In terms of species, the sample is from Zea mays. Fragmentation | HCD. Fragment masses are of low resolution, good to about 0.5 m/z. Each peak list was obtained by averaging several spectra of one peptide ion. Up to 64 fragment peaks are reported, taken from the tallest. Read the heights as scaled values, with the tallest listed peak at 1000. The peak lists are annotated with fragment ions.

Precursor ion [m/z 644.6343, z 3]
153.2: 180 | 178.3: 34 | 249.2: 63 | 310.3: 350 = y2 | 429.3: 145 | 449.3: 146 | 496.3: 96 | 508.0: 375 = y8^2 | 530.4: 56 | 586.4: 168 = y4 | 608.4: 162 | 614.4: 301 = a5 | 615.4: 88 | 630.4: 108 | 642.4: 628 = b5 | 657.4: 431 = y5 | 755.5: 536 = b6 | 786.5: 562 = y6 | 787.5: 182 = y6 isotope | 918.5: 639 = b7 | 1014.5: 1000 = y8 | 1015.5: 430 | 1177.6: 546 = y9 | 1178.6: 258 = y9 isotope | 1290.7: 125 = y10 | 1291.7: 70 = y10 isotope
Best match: FIEDHIYPMEAEFYK, secure
Mods: none | Formula: C92H126N18O26S | Explained intensity: 80% | Cleavages seen: 7 of 14 | Order not shown by the fragments: F1-H5, P8-M9, E12-F13, Y14-K15